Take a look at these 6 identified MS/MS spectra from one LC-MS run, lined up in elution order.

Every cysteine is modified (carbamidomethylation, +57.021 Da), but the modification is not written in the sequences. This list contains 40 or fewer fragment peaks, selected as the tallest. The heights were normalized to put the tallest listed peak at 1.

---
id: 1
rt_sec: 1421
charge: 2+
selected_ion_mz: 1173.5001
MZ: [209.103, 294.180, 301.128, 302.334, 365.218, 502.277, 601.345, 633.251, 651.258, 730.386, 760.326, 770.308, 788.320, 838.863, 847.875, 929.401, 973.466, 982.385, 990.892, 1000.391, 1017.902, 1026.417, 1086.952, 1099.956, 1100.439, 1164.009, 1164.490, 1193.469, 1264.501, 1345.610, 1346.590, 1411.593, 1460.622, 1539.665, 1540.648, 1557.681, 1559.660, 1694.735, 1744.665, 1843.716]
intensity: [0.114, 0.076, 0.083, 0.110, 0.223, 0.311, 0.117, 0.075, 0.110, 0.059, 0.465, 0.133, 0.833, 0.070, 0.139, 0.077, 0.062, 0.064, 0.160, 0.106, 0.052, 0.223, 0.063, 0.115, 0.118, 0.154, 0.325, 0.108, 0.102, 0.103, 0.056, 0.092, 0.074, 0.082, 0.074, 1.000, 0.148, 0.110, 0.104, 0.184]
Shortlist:
  ATGEEYHPDENENEEVHAFK selected as M+1 [confident]
Marked peaks:
- y13, 1557.681
- b7, 788.320
- a7, 760.326
- prec-NH3++, 1164.490
- y4, 502.277
- y3, 365.218
- b18++, 1026.417
- b16, 1843.716
- b17++, 990.892
- prec-H2O++, 1164.009
- y14++, 847.875
- b7-H2O, 770.308
- y5, 601.345
- b19++, 1099.956
- internal-HA, 209.103
- b6, 651.258
- y14, 1694.735
- b9, 1000.391
- b15, 1744.665
- y11, 1345.610
- internal-YH, 301.128
- y13-H2O, 1539.665
- y15++, 929.401
- y2, 294.180
- b6-H2O, 633.251
- y12, 1460.622
- y13-NH3, 1540.648
- y14-H2O++, 838.863
- b9-H2O, 982.385
- y18++, 1086.952
- y8, 973.466
- y6, 730.386
- b18-NH3++, 1017.902

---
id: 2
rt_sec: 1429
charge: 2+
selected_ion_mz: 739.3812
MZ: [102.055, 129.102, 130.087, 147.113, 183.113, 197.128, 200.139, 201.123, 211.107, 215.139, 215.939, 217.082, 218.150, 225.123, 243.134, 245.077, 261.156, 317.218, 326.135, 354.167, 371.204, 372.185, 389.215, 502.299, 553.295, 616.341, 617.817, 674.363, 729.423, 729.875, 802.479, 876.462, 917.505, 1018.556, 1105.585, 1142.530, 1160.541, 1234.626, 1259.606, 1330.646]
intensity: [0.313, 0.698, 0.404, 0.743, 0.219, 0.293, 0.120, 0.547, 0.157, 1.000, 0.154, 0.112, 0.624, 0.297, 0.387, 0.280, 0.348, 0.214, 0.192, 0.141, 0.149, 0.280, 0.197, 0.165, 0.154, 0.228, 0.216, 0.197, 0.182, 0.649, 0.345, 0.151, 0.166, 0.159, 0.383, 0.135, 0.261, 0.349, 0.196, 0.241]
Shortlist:
  ELESTDLRSEVAK selected as M+1 [confident]
Marked peaks:
- a2, 215.139
- y1, 147.113
- y1-H2O, 129.102
- prec-H2O++, 729.875
- y2, 218.150
- y2-NH3, 201.123
- y1-NH3, 130.087
- b2, 243.134
- y10, 1105.585
- y11, 1234.626
- y7, 802.479
- a1, 102.055
- b2-H2O, 225.123
- b10, 1160.541
- b12, 1330.646
- y11++, 617.817
- y3, 317.218
- y12++, 674.363
- b11, 1259.606
- y8, 917.505
- y9, 1018.556
- y10++, 553.295
- b3-H2O, 354.167
- b10-H2O, 1142.530
- y2-H2O, 200.139
- internal-ES, 217.082

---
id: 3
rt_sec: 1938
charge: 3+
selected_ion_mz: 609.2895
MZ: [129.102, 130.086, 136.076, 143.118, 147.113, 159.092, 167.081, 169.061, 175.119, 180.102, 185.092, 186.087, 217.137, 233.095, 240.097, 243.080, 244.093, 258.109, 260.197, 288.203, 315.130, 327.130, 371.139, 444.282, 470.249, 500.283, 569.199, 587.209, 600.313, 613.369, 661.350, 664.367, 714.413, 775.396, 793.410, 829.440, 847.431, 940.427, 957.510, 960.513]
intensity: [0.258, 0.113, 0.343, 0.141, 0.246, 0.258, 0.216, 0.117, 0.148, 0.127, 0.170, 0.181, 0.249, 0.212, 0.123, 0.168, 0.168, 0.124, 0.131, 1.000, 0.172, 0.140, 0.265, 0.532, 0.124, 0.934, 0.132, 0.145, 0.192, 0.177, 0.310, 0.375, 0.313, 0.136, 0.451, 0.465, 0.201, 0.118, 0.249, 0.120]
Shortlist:
  ANELCGSEGIEGYPTVK selected as M+2 [fairly confident]
Marked peaks:
- y4, 444.282
- y7, 793.410
- y6, 664.367
- Imm-Y, 136.076
- y1-H2O, 129.102
- y1, 147.113
- b2, 186.087
- b3, 315.130
- y7-H2O, 775.396
- b2-NH3, 169.061
- y1-NH3, 130.086

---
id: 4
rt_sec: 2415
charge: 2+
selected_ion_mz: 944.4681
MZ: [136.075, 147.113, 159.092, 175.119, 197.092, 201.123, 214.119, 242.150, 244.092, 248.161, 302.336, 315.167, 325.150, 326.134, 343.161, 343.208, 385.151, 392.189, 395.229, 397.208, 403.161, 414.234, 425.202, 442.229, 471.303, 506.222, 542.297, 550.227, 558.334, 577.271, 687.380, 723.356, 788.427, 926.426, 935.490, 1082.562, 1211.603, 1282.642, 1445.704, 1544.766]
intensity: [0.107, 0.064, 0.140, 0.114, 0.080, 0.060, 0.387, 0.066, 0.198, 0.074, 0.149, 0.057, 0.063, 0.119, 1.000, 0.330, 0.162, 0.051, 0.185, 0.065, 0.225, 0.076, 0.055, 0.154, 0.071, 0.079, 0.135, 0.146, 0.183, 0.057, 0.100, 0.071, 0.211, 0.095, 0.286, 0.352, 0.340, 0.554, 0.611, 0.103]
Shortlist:
  VNEVYAEFFTESKPAR selected as M+1 [confident]
Marked peaks:
- b3, 343.161
- y12, 1445.704
- y11, 1282.642
- b2, 214.119
- y9, 1082.562
- y10, 1211.603
- y3, 343.208
- y8, 935.490
- y7, 788.427
- internal-NE, 244.092
- y5, 558.334
- b4, 442.229
- b3-NH3, 326.134
- y1, 175.119
- Imm-Y, 136.075
- y13, 1544.766
- y6, 687.380
- b2-NH3, 197.092
- internal-NEVY, 506.222
- a4, 414.234
- y12++, 723.356
- y4, 471.303
- b3-H2O, 325.150
- a3, 315.167
- b4-NH3, 425.202

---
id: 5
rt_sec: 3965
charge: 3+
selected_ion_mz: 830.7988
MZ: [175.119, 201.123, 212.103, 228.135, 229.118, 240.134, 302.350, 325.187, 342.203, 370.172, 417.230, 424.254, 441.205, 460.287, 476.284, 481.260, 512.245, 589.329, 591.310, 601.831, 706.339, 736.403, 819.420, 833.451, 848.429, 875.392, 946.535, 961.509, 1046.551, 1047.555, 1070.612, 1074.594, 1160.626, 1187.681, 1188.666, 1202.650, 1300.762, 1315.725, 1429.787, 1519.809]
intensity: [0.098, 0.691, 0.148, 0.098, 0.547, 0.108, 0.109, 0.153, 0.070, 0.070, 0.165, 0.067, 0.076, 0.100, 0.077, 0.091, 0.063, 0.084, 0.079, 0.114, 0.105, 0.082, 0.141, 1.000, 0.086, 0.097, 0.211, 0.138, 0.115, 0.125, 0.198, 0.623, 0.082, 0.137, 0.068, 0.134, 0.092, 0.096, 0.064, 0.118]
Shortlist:
  DILPNLVASHELLQLPFEALTR selected as M+1 [confident]
Marked peaks:
- y7, 833.451
- a2, 201.123
- y9, 1074.594
- b2, 229.118
- y8, 946.535
- y7++, 417.230
- internal-LPN, 325.187
- internal-PN, 212.103
- y10, 1187.681
- y4, 460.287
- y1, 175.119
- internal-NL, 228.135
- y11, 1300.762
- y5, 589.329
- y6, 736.403
- b3, 342.203
- internal-PNLV, 424.254
- y12, 1429.787

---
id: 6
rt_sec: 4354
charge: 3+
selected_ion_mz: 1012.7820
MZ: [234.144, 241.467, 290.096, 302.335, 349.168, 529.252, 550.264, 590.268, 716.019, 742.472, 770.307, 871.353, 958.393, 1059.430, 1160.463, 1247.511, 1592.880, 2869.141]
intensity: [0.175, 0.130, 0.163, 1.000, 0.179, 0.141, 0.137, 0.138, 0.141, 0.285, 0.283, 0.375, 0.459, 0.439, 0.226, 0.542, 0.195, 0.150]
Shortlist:
  GIM(ox)TYTNEDVVSSDFLSTTSTCNFDSK selected as M+1 [fairly confident]
Marked peaks:
- y11, 1247.511
- y8, 958.393
- y9, 1059.430
- y7, 871.353
- y6, 770.307
- y3, 349.168
- y2, 234.144
- internal-SSD, 290.096

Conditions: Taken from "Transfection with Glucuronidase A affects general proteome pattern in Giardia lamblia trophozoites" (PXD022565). Species of origin: Giardia duodenalis assemblage B. The study tests how stable transfection with a plasmid expressing a foreign gene (E. coli glucuronidase A, GusA, with a puromycin resistance marker) changes the whole proteome of Giardia lamblia WBC6 trophozoites. Untransfected and GusA-transfected trophozoites were compared by label-free shotgun proteomics with three biological replicates each and three repeat injections. Trophozoite pellets lysed in 8 M urea, reduced, alkylated, acetone precipitated, trypsin digested; 500 ng injected in triplicate on EASY-nLC 1000 C18 60 min gradient, Q Exactive HF, top-15 data-dependent acquisition. The proteins had been digested by trypsin. The mass spectrometer used was Q Exactive HF, with HCD as the fragmentation method.